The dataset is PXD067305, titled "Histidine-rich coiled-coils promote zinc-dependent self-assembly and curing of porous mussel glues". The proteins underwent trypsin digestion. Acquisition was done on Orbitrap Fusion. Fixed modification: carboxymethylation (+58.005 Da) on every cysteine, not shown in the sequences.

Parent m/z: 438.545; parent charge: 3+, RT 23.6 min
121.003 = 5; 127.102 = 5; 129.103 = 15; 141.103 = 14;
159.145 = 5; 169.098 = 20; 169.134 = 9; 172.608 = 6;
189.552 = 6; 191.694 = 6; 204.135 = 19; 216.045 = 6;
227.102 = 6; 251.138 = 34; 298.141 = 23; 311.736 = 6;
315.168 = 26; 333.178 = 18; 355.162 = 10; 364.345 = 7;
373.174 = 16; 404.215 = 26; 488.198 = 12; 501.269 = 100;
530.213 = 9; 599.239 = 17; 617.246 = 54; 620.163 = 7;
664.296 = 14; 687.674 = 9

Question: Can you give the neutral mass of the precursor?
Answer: Neutral mass: 1312.613 Da; formula: (m/z − 1.00728) × 3.

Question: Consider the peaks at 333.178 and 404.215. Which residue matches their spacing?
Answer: Gap 71.037: alanine (A), residue mass 71.037.

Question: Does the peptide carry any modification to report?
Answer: Nope.

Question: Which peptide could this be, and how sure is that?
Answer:
1. DKEDEPVPAEGK - near certain

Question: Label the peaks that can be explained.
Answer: 129.103 -> y1-H2O; 141.103 -> internal-PA-CO; 169.098 -> internal-PA; 204.135 -> y2; 227.102 -> b2-NH3; 251.138 -> y5 2+; 298.141 -> internal-PAE; 315.168 -> y3-H2O; 333.178 -> y3; 355.162 -> b3-H2O; 373.174 -> b3; 404.215 -> y4; 488.198 -> b4; 501.269 -> y5; 599.239 -> b5-H2O; 617.246 -> b5

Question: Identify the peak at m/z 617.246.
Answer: Peak at m/z 617.246, assigned b5: the first 5 residues (DKEDE), charge 1+.

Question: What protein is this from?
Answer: MYH6_7 (MEDL_36678, A0A8S3SV11), residues 243 to 254.

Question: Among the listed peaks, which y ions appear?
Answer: y2, y3, y4 and y5.

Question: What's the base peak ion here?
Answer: You are looking at y5 at m/z 501.269, which corresponds to the last 5 residues (PAEGK), charge 1+.